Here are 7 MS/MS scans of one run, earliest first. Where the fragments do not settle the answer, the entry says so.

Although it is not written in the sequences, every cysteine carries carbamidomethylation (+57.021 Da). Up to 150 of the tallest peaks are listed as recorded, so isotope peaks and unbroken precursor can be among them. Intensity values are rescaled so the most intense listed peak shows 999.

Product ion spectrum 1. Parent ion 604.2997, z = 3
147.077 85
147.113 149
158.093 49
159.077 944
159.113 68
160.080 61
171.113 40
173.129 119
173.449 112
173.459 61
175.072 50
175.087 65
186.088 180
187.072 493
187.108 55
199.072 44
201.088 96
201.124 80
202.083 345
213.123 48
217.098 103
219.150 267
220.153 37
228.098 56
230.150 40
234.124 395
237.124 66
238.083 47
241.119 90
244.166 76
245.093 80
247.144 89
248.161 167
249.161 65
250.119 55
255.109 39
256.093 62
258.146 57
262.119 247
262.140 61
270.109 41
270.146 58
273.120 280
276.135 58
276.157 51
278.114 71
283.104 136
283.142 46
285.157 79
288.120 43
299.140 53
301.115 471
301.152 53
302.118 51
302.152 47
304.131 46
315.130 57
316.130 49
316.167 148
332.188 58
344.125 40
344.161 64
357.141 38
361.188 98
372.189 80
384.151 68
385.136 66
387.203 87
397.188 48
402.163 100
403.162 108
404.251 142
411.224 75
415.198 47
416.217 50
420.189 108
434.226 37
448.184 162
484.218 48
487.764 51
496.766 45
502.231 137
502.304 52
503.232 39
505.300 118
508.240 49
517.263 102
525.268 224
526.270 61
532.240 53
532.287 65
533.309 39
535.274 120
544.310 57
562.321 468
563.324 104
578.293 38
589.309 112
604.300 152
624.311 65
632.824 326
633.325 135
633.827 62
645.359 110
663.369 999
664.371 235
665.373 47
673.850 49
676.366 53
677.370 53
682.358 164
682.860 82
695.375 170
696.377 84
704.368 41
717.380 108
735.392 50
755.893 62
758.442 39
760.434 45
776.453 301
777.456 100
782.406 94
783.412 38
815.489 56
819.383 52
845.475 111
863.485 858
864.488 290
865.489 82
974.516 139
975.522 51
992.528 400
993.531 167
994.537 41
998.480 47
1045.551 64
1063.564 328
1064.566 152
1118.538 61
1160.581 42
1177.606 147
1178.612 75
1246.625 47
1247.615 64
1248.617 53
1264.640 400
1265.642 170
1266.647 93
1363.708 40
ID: DANFVSNAESITGTK[Methyl]DK
Match confidence: possible
Close rivals: DANFVSNAESITGTKD[Methyl]K - possible
Positional isomers that this scan does not fully resolve.
Source protein: Outer membrane autotransporter barrel domain protein (HMPREF0397_0489, D5RBA4) | Protein positions: 2764-2780 | Organism: Fusobacterium nucleatum | Precursor neutral mass: 1809.877 Da
Identified fragments, taking the likeliest candidate: y6 = 663.369; a2 = 159.077; y8 = 863.485; b2 = 187.072; b3 = 301.115; y5 = 562.321; y9 = 992.528; y12 = 1264.640; int. NF-CO = 234.124; int. SN = 202.083; y10 = 1063.564; y12++ = 632.824; y7 = 776.453; y8 M+1 = 864.488; a3 = 273.120; int. FV-CO = 219.150; int. NF = 262.119; y6 M+1 = 664.371; int. AN = 186.088; y12 M+1 = 1265.642; y9 M+1 = 993.531; y13++ = 682.358; b4 = 448.184; p+++ = 604.300; y10 M+1 = 1064.566; y1 = 147.113; y11 = 1177.606; y3 = 404.251; y9-H2O = 974.516; b3-H2O = 283.104; y12++ M+1 = 633.325; int. SI-CO = 173.129; y4 = 505.300; y11++ = 589.309; y8-H2O = 845.475; y6-H2O = 645.359; a4 = 420.189; y5 M+1 = 563.324; y7 M+1 = 777.456; int. SNAE = 402.163; int. NFV = 361.188; int. AE = 201.088; y12 M+2 = 1266.647; int. FV = 247.144; y13++ M+1 = 682.860; y8 M+2 = 865.489; int. VSNA = 372.189; int. SI = 201.124; int. TK[Methyl] = 244.166; y11 M+1 = 1178.612; int. VS-CO = 159.113; y10++ = 532.287; y12-NH3++ = 624.311; y10-H2O = 1045.551; y12-NH3 = 1247.615; y14++ = 755.893; y12++ M+2 = 633.827; a2 M+1 = 160.080; y2 = 262.140; y6++ = 332.188; y5-H2O = 544.310; int. K[Methyl]D = 258.146; int. NAE = 315.130; int. VS = 187.108; int. VSN = 301.152; y12-NH3 M+1 = 1248.617; y9-H2O++ = 487.764; y9-H2O M+1 = 975.522; b3 M+1 = 302.118; int. GTK[Methyl]D = 416.217; int. AN-CO = 158.093; y13-NH3++ = 673.850; y12-H2O = 1246.625; y6 M+2 = 665.373; int. VSN-H2O = 283.142; y9++ = 496.766; int. AES = 288.120; y11-NH3 = 1160.581; int. AES-H2O = 270.109; y9 M+2 = 994.537; y13 = 1363.708; int. K[Methyl]D-CO = 230.150; y7-H2O = 758.442; int. FV-CO M+1 = 220.153

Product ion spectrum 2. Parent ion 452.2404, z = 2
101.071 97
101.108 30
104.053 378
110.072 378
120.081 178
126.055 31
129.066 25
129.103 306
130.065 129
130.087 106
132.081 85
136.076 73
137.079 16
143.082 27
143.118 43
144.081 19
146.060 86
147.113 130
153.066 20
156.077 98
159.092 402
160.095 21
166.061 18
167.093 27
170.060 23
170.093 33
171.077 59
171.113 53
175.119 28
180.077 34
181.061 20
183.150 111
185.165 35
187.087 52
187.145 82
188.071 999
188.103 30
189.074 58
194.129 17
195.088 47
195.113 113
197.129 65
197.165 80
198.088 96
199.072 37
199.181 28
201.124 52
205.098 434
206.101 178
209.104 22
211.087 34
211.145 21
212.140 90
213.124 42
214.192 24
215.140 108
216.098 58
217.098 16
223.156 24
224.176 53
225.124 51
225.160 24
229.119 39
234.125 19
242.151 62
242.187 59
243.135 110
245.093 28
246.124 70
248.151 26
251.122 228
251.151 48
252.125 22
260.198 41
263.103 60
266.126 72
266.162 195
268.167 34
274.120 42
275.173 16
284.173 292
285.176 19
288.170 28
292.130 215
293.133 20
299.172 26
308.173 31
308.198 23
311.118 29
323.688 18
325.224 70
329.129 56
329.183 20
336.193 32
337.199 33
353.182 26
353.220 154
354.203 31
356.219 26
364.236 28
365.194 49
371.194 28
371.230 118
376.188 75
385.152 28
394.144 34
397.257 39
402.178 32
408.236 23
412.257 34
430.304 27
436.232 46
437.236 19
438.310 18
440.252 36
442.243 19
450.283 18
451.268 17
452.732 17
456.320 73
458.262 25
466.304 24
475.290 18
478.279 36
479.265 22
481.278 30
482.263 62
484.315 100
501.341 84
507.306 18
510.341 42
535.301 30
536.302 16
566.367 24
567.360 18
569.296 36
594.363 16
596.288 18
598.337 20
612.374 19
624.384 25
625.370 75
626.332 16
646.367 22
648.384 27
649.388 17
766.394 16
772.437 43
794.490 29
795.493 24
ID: MFDLIHK
Match confidence: probable
Elemental formula: C42H66N10O10S | Mass error: -2.4 ppm | Matched intensity: 26% | Source protein: Fructose-bisphosphate aldolase class 1 (fda, Q8RGH3) | Protein positions: 45-51 | Organism: Fusobacterium nucleatum | Precursor neutral mass: 902.466 Da
Identified fragments: Imm-H = 110.072; Imm-M = 104.053; y1-H2O = 129.103; y2 = 284.173; a2 = 251.122; y2-H2O = 266.162; Imm-F = 120.081; y1 = 147.113; y1-NH3 = 130.087; int. FDL = 376.188; y5 = 625.370; y6 = 772.437; y4 = 510.341; y3 = 397.257; b3 = 394.144; Imm-K = 101.108; int. LIH = 364.236; int. DLIH = 479.265; a2 M+1 = 252.125; y2 M+1 = 285.176

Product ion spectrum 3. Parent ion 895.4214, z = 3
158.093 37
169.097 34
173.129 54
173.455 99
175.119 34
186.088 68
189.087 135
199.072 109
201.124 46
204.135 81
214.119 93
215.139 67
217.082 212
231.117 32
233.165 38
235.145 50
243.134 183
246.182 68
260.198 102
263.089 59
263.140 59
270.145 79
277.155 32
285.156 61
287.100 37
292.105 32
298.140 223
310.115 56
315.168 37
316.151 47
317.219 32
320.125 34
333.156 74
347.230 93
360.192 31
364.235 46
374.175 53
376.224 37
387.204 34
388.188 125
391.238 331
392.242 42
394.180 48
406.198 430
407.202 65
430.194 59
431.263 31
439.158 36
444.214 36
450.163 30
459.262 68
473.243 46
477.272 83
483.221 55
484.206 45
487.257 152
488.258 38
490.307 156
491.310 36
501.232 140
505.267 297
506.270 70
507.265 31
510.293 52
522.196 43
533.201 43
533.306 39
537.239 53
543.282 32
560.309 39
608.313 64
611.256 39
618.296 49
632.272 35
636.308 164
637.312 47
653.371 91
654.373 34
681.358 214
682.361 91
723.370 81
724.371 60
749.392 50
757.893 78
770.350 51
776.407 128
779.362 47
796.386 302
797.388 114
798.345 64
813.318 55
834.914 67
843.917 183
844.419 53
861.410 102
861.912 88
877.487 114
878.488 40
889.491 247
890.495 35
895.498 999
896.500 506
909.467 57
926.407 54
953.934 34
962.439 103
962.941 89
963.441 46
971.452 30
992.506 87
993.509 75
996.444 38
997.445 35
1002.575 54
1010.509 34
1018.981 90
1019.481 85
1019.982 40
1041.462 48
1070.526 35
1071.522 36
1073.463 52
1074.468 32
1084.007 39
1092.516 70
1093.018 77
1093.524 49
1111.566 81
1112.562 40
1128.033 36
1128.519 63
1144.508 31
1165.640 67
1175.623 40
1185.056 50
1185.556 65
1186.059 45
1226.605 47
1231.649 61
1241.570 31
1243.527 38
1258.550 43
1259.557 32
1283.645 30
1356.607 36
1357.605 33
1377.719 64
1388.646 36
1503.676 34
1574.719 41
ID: DTVNAFISDSRDHDTTIN[Deamidated]GNYTVK
Match confidence: confident
Elemental formula: C113H174N32O44 | Mass error: +2.3 ppm | Matched intensity: 31% | Source protein: Autotransporter beta-domain protein (HMPREF0397_0697, D5RBW2) | Protein positions: 354-377 | Organism: Fusobacterium nucleatum | Precursor neutral mass: 2683.242 Da
Identified fragments: y7 = 796.386; b3-H2O = 298.140; y6 = 681.358; b2 = 217.082; b5 = 501.232; a2 = 189.087; y7 M+1 = 797.388; b2-H2O = 199.072; y17++ = 962.439; y15++ = 861.410; y3 = 347.230; y6 M+1 = 682.361; y18++ = 1018.981; y17++ M+1 = 962.941; y15++ M+1 = 861.912; y9-H2O = 992.506; y18++ M+1 = 1019.481; y10 = 1111.566; y19++ M+1 = 1093.018; y9-H2O M+1 = 993.509; int. NAF = 333.156; y19++ = 1092.516; y2 = 246.182; y21++ M+1 = 1185.556; int. VNA = 285.156; b4 = 430.194; y8 = 909.467; b5-H2O = 483.221; y4 = 510.293; y21++ = 1185.056; y19++ M+2 = 1093.524; y7-NH3 = 779.362; b3 = 316.151; y17++ M+2 = 963.441; y21++ M+2 = 1186.059; b5-NH3 = 484.206; y18++ M+2 = 1019.982; y10 M+1 = 1112.562; y19-NH3++ = 1084.007; int. N[Deamidated]GN = 287.100; int. TVN = 315.168; y20++ = 1128.033; y9 = 1010.509; y17-NH3++ = 953.934; int. N[Deamidated]GNY = 450.163

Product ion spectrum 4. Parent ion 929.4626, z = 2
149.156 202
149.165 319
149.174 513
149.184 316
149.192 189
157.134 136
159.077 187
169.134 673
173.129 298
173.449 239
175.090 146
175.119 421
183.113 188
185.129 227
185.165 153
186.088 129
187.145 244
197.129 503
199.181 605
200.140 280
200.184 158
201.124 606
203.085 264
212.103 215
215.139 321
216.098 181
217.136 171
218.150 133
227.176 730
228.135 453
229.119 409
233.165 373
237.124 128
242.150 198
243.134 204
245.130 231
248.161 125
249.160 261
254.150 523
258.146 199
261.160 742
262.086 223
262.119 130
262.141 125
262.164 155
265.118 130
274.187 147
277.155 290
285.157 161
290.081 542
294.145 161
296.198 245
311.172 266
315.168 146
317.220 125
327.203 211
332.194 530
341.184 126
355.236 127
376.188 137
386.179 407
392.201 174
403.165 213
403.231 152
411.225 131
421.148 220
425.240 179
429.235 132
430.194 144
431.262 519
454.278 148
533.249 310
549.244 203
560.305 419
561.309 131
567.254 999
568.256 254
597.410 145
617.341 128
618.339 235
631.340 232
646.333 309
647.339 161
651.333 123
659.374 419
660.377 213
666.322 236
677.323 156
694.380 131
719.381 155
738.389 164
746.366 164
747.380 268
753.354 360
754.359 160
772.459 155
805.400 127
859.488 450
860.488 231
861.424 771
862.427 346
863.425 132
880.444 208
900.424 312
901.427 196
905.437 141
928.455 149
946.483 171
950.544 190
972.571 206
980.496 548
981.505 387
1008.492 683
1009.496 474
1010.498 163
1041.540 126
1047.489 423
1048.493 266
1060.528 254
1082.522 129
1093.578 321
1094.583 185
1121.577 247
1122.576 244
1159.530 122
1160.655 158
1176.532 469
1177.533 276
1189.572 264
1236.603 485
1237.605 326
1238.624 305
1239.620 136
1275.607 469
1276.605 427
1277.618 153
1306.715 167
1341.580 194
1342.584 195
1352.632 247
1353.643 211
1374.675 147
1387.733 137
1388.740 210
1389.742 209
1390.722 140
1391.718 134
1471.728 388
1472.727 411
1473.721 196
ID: LFMLYENSIDLDEVR as its M+1 isotope
Match confidence: probable
Elemental formula: C83H129N19O27S | Matched intensity: 9% | Source protein: Na/Pi-cotransporter II-like protein (HMPREF0397_2110, D5RFX5) | Protein positions: 435-449 | Organism: Fusobacterium nucleatum | Precursor neutral mass: 1856.911 Da (M+1 peak)
Identified fragments: b2 = 261.160; y1 = 175.119; a2 = 233.165; y10 = 1189.572; y9 = 1060.528; y11 = 1352.632; y5 = 631.340; y11 M+1 = 1353.643; b3 = 392.201; y8 = 946.483; y6 = 746.366; y3 = 403.231; y2 = 274.187

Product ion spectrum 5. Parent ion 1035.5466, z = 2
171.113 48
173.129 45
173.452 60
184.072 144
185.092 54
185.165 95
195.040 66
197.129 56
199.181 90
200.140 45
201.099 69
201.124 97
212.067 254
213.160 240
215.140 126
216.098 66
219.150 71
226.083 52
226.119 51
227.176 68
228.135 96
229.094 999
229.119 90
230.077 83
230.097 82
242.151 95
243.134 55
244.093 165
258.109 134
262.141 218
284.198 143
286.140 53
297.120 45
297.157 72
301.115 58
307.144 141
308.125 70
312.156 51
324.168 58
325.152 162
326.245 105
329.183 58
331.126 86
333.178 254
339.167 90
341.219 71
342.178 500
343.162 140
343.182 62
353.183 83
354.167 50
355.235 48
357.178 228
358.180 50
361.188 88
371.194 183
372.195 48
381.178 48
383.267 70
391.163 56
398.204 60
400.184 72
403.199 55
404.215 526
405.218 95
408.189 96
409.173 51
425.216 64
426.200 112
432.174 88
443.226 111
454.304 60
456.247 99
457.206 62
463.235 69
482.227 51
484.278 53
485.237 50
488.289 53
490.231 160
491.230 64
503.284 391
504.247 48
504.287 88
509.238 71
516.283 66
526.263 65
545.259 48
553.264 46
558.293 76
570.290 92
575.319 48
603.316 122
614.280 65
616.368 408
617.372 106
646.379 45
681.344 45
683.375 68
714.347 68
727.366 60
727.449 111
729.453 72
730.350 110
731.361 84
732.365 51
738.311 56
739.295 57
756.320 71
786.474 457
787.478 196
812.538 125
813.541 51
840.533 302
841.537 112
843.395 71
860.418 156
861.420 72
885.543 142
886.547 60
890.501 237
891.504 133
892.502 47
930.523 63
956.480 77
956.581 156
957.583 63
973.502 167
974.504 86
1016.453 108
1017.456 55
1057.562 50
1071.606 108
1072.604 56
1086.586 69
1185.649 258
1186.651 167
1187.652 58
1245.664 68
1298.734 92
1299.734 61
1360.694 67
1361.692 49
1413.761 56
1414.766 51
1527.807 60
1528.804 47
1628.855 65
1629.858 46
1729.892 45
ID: NNLTPNDINDAVGIIVAADK as its M+3 isotope
Match confidence: confident
Elemental formula: C88H147N25O32 | Matched intensity: 57% | Source protein: PTS fructose transporter subunit IIC (CJ209_02440, A0A2N6TLG3) | Protein positions: 215-234 | Organism: Fusobacterium nucleatum | Precursor neutral mass: 2069.079 Da (M+3 peak)
Identified fragments: b2 = 229.094; y4 = 404.215; b3 = 342.178; y8 = 786.474; y6 = 616.368; y5 = 503.284; y12 = 1185.649; b2-NH3 = 212.067; y3 = 333.178; int. IV = 213.160; int. VAAD = 357.178; y2 = 262.141; y8 M+1 = 787.478; y12 M+1 = 1186.651; b3-NH3 = 325.152; y10 = 956.581; int. GII = 284.198; y9 = 885.543; int. NDI = 343.162; int. AAD = 258.109; int. LT = 215.140; b4-NH3 = 426.200; b4 = 443.226; y11 = 1071.606; y6 M+1 = 617.372; int. IIV = 326.245; int. DI-CO = 201.124; int. NL = 228.135; y4 M+1 = 405.218; int. VAA = 242.151; int. IV-CO = 185.165; y13 = 1298.734; int. II-CO = 199.181; int. DI = 229.119; y5 M+1 = 504.287; int. ND = 230.077; b2 M+1 = 230.097; int. NDAV = 400.184; y7 = 729.453; int. AVGI = 341.219; int. VGII = 383.267; a2 = 201.099; int. II = 227.176; b4-H2O = 425.216; y10 M+1 = 957.583; b3 M+1 = 343.182; int. NDIN = 457.206; y13 M+1 = 1299.734; y9 M+1 = 886.547; y15 = 1527.807; b3-H2O = 324.168; y12 M+2 = 1187.652; int. NLT = 329.183; int. NDA = 301.115; y11 M+1 = 1072.604; y14 = 1413.761; int. LT-H2O = 197.129; int. DAV = 286.140; y14 M+1 = 1414.766; int. VAAD M+1 = 358.180; int. IVAA = 355.235; int. AV = 171.113; y15 M+1 = 1528.804; int. NL-CO = 200.140

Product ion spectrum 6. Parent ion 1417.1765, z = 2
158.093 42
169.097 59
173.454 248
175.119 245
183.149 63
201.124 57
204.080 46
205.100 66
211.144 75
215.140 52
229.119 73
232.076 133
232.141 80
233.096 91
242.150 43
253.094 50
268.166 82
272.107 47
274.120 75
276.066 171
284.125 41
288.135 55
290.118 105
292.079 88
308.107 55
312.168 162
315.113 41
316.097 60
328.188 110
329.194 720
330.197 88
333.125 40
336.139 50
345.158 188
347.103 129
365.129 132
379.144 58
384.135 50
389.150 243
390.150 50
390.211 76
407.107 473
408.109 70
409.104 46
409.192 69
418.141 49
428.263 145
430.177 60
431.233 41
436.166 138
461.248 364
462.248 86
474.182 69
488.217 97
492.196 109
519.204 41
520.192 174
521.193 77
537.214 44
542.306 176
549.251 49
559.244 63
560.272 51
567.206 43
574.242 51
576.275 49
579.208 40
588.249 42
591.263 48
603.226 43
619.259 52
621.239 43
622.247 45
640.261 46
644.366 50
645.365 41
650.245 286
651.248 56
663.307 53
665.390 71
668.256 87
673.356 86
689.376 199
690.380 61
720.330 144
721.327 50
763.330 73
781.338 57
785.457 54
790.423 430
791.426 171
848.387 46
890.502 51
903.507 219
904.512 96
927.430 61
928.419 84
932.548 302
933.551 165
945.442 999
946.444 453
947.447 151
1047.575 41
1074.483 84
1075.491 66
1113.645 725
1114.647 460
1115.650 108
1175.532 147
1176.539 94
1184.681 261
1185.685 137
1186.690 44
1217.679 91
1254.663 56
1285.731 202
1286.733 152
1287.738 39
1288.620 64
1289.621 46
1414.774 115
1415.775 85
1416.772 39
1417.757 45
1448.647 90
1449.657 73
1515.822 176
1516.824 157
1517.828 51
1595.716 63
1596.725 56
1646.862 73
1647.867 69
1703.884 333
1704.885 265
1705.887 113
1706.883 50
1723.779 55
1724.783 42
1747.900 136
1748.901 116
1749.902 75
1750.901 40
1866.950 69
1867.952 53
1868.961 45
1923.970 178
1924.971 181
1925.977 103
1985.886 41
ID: TMGFCAIQGYGMTETAPIITFNVPGR as its M+1 isotope
Match confidence: probable
Close rivals: TMGFCAIQ[Deamidated]GYGMTETAPIITFNVPGR - unlikely
Either deamidation, or the instrument picked a heavier isotope.
Elemental formula: C125H194N32O37S3 | Matched intensity: 52% | Source protein: AMP-binding enzyme (HMPREF0397_1293, D5RDK8) | Protein positions: 309-334 | Organism: Fusobacterium nucleatum | Precursor neutral mass: 2832.338 Da (M+1 peak)
Identified fragments, taking the likeliest candidate: y10 = 1113.645; y3 = 329.194; y10 M+1 = 1114.647; y7 = 790.423; y16 = 1703.884; b6-H2O = 650.245; y16 M+1 = 1704.885; y11 = 1184.681; y1 = 175.119; y8 = 903.507; y12 = 1285.731; y6 = 689.376; int. CAI = 345.158; y18 M+1 = 1924.971; y18 = 1923.970; y5 = 542.306; y14 = 1515.822; y7 M+1 = 791.426; y3-NH3 = 312.168; y14 M+1 = 1516.824; y12 M+1 = 1286.733; y4 = 428.263; int. GFCA = 436.166; y11 M+1 = 1185.685; int. CA = 232.076; int. GFC = 365.129; y13 = 1414.774; y16 M+2 = 1705.887; y10 M+2 = 1115.650; b3 = 290.118; y18 M+2 = 1925.977; y8 M+1 = 904.512; b2 = 233.096; y3 M+1 = 330.197; b6 = 668.256; y13 M+1 = 1415.775; y2 = 232.141; int. PI = 211.144; y15 = 1646.862; b7-H2O = 763.330; y15 M+1 = 1647.867; y17 = 1866.950; a2 = 205.100; int. PI-CO = 183.149; y6 M+1 = 690.380; int. AP = 169.097; int. FCA = 379.144; b7 = 781.338; b6-H2O M+1 = 651.248; int. FC = 308.107; y17 M+1 = 1867.952; int. IT = 215.140; y14 M+2 = 1517.828; int. MGF = 336.139; y16 M+3 = 1706.883; b3-H2O = 272.107; a6 = 640.261; int. CA-CO = 204.080; y17 M+2 = 1868.961; y11 M+2 = 1186.690; int. IQ = 242.150; y1-NH3 = 158.093; b5-H2O = 579.208; y12 M+2 = 1287.738; y13 M+2 = 1416.772

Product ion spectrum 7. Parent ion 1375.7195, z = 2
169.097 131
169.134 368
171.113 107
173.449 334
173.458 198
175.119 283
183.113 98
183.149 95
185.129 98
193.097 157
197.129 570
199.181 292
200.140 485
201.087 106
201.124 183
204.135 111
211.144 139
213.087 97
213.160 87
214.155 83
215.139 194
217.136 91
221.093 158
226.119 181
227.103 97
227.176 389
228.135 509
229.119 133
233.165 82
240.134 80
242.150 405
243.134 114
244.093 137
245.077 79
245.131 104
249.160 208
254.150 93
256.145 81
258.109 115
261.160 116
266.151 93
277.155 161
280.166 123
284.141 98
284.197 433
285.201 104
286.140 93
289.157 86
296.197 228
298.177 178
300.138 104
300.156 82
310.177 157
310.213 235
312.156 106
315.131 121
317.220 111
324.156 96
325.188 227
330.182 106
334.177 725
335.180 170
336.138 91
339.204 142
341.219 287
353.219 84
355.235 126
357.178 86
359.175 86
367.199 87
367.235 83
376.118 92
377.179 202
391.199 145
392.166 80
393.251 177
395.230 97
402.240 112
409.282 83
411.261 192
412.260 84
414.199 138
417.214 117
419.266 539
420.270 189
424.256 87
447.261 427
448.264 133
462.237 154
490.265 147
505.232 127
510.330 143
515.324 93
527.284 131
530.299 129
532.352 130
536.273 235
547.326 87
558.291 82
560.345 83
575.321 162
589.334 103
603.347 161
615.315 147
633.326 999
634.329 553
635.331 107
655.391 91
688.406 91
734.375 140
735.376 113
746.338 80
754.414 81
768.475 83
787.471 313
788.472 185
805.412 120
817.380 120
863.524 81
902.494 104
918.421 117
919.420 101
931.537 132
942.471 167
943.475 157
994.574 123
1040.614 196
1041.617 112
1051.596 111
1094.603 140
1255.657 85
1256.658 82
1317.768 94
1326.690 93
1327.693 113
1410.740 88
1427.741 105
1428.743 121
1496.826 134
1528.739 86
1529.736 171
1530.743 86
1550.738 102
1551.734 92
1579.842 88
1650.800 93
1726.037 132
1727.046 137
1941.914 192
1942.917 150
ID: ILGYLQ[Deamidated]PVTLVSTFMAAHATPPEYK as its M+2 isotope
Match confidence: possible
Close rivals: ILGYLQPVTLVSTFMAAHATPPEYK as its M+3 isotope - unlikely
Either deamidation, or the instrument picked a heavier isotope.
Source protein: Imidazolonepropionase (hutI, Q8RFG1) | Protein positions: 167-191 | Organism: Fusobacterium nucleatum | Precursor neutral mass: 2749.424 Da (M+2 peak)
Identified fragments, taking the likeliest candidate: y5 = 633.326; y5 M+1 = 634.329; a4 = 419.266; b3 = 284.197; b4 = 447.261; b2 = 227.176; a2 = 199.181; y4 = 536.273; a4 M+1 = 420.270; y8 = 942.471; y2 = 310.177; y8 M+1 = 943.475; y5-H2O = 615.315; y6 = 734.375; b4 M+1 = 448.264; a5 = 532.352; y7 = 805.412; y6 M+1 = 735.376; y5 M+2 = 635.331; b3 M+1 = 285.201; y14 = 1550.738; y14 M+1 = 1551.734; b5 = 560.345

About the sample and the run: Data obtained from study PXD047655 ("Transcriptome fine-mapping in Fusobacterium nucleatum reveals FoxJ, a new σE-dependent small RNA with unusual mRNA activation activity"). Taxon: Fusobacterium nucleatum subsp. nucleatum ATCC 23726. The sample: strain: ATCC 23726; material: cells; genome: NZ_CP028109.1. The proteins had been digested by trypsin. Run on Orbitrap Fusion, fragmented with HCD.